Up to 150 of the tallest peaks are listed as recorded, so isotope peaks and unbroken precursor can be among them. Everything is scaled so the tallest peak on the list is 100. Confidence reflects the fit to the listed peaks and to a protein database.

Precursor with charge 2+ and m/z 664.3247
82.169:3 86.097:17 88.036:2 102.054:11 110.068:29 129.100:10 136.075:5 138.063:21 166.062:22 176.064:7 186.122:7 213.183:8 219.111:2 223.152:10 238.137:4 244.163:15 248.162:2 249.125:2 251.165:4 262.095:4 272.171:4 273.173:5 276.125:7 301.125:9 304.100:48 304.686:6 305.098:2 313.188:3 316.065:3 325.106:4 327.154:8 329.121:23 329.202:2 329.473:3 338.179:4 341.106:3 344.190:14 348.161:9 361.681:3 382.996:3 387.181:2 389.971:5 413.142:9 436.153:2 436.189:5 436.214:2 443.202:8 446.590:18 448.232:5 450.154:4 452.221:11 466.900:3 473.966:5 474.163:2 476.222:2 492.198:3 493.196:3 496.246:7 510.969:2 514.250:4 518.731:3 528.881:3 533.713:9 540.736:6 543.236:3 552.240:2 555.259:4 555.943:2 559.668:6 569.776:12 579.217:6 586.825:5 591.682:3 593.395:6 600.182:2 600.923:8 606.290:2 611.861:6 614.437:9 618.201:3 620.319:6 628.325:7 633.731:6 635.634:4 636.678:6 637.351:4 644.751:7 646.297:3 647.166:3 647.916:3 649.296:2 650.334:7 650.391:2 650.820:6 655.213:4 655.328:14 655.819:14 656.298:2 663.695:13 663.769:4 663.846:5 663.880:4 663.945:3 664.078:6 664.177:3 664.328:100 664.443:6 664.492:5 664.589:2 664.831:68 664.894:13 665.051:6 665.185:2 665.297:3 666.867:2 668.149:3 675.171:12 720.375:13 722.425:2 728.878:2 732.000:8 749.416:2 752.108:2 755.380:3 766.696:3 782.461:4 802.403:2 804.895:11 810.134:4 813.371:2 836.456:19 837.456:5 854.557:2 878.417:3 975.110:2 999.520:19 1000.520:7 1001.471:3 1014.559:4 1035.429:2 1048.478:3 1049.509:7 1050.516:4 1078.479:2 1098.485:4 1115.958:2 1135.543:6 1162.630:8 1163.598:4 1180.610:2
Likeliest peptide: (fo)-HYYSIAINYR
P(correct): 0.70
Alternative assignments: none close
Neutral mass: 1326.635 Da
Labelled peaks: 338.18 y2, 452.22 y3, 749.42 y6, 836.46 y7, 999.52 y8, 166.06 b1, 329.12 b2, 579.22 b4, 138.06 a1, 301.13 a2, 655.82 precursor-NH3++, 86.10 L/I immonium, 110.07 H immonium, 136.08 Y immonium, 837.46 y7 13C, 1000.52 y8 13C

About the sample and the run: Material from Morus alba was analysed. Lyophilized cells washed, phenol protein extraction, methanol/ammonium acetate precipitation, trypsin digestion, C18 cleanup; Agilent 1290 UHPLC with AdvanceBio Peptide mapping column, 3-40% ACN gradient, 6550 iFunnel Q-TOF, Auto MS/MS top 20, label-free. Sample details: material: suspension culture cells; extract: total protein, phenol extraction, tryptic digest; time: 48 h. Proteins were subjected to digestion with trypsin. The fragmentation method was CID, and the measurements were made on 6550 iFunnel Q-TOF LC/MS.